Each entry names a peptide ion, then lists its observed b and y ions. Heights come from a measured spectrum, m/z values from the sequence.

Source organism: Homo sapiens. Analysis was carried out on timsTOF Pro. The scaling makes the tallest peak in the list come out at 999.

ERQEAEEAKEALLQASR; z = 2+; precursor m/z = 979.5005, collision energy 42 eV
286.15   902 (b2)
461.25   569 (y4)
543.25   402 (b4)
574.33   389 (y5)
614.29   846 (b5)
743.33   777 (b6)
758.45   874 (y7)
872.37   361 (b7)
887.49   139 (y8)
943.41   999 (b8)
1015.59   916 (y9)
1071.51   208 (b9)
1086.63   597 (y10)
1200.55   902 (b10)
1215.67   153 (y11)
1415.75   305 (y13)

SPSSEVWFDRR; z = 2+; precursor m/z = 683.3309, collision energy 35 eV
331.22   849 (y2)
359.16   451 (b4)
488.20   226 (b5)
587.27   999 (b6)
773.35   526 (b7)
779.39   559 (y5)
878.46   279 (y6)
920.41   129 (b8)
1035.44   129 (b9)
1191.54   580 (b10)

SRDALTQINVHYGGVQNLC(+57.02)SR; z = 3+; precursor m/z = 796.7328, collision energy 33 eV
359.17   269 (b3)
422.18   625 (y3)
500.26   200 (b9 2+)
549.80   365 (b10 2+)
618.33   999 (b11 2+)
645.80   434 (y11 2+)
699.86   243 (b12 2+)
728.37   565 (b13 2+)
756.88   851 (b14 2+)
772.39   330 (b7)
777.37   87 (y6)
806.42   625 (b15 2+)
927.47   304 (b17 2+)
933.46   339 (y8)
984.01   513 (b18 2+)
990.48   469 (y9)
1098.59   469 (b10)
1153.54   243 (y10)
1290.60   478 (y11)

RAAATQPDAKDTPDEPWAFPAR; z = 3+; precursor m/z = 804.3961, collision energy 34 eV
343.21   321 (y3)
370.22   816 (b4)
406.21   486 (b8 2+)
422.73   284 (y7 2+)
471.27   486 (b5)
490.28   586 (y4)
563.29   440 (b11 2+)
593.29   632 (y10 2+)
599.33   486 (b6)
613.81   999 (b12 2+)
662.34   412 (b13 2+)
719.85   266 (b14 2+)
747.39   559 (y6)
765.37   806 (y13 2+)
784.37   403 (b15 2+)
800.89   183 (y14 2+)
811.41   101 (b8)
844.45   183 (y7)
882.44   412 (b9)
1021.48   990 (y18 2+)
1034.99   202 (b19 2+)
1185.57   92 (y10)
1226.61   302 (b12)
1286.62   477 (y11)